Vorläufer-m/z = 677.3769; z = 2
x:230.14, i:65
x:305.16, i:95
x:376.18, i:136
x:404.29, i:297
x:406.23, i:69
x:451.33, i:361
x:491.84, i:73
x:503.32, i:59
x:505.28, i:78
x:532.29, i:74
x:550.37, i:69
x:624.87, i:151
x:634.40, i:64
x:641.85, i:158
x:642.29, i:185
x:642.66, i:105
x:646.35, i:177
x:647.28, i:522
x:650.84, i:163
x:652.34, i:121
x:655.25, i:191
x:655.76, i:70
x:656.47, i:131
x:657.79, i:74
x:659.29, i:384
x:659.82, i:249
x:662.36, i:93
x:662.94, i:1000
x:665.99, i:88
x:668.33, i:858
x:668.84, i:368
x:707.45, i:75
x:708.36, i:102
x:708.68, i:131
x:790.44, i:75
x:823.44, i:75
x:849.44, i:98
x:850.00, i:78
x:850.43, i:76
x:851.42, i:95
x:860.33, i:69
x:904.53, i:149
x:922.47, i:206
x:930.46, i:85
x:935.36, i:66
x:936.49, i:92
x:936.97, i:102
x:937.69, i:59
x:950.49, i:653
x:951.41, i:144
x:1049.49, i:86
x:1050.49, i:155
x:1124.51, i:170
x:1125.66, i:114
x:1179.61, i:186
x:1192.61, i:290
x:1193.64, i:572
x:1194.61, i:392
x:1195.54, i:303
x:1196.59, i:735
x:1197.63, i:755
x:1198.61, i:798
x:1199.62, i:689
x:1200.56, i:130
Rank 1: [+304.2071]-VTFAQAQER
Confidence: 99%
Formula: C53[13C]7H97N15[15N]2O18; Precursor mass error: +1.4 ppm; Explained intensity: 24%; Precursor neutral mass: 1352.739 Da
Fragment ions:
x:230.14, i:65, label:none
x:305.16, i:95, label:none
x:376.18, i:136, label:a1
x:404.29, i:297, label:b1
x:406.23, i:69, label:none
x:451.33, i:361, label:none
x:491.84, i:73, label:none
x:503.32, i:59, label:y4
x:505.28, i:78, label:b2
x:532.29, i:74, label:none
x:550.37, i:69, label:none
x:624.87, i:151, label:none
x:634.40, i:64, label:b3-H2O
x:641.85, i:158, label:none
x:642.29, i:185, label:none
x:642.66, i:105, label:none
x:646.35, i:177, label:none
x:647.28, i:522, label:none
x:650.84, i:163, label:none
x:652.34, i:121, label:b3
x:655.25, i:191, label:none
x:655.76, i:70, label:none
x:656.47, i:131, label:none
x:657.79, i:74, label:none
x:659.29, i:384, label:none
x:659.82, i:249, label:none
x:662.36, i:93, label:none
x:662.94, i:1000, label:none
x:665.99, i:88, label:none
x:668.33, i:858, label:precursor-H2O^2+
x:668.84, i:368, label:none
x:707.45, i:75, label:none
x:708.36, i:102, label:none
x:708.68, i:131, label:none
x:790.44, i:75, label:none
x:823.44, i:75, label:a5
x:849.44, i:98, label:y7
x:850.00, i:78, label:none
x:850.43, i:76, label:none
x:851.42, i:95, label:b5
x:860.33, i:69, label:none
x:904.53, i:149, label:b6-H2O
x:922.47, i:206, label:b6
x:930.46, i:85, label:none
x:935.36, i:66, label:none
x:936.49, i:92, label:none
x:936.97, i:102, label:none
x:937.69, i:59, label:none
x:950.49, i:653, label:y8
x:951.41, i:144, label:y8 isotope
x:1049.49, i:86, label:none
x:1050.49, i:155, label:b7
x:1124.51, i:170, label:none
x:1125.66, i:114, label:none
x:1179.61, i:186, label:b8
x:1192.61, i:290, label:none
x:1193.64, i:572, label:none
x:1194.61, i:392, label:none
x:1195.54, i:303, label:none
x:1196.59, i:735, label:none
x:1197.63, i:755, label:none
x:1198.61, i:798, label:none
x:1199.62, i:689, label:none
x:1200.56, i:130, label:none

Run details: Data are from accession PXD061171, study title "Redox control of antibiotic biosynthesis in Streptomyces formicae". Biological source: Streptomyces formicae. The study examines how the formicamycin biosynthetic gene cluster in Streptomyces formicae is regulated by its pathway-specific regulators, including the redox-sensitive MarR-family repressor ForJ. Whole-cell proteomics compared wild type with a forJ deletion mutant grown on solid medium, using TMT16plex multiplexing with high-pH reversed-phase fractionation. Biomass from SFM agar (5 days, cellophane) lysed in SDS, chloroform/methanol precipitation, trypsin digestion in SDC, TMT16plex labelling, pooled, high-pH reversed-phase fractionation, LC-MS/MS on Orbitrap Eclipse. The sample: material: whole-cell biomass; medium: SFM agar; time: 5 days growth. Enzyme used for proteolysis: trypsin. Acquired on Orbitrap Eclipse with CID. Fragment m/z values are accurate only to about 0.5.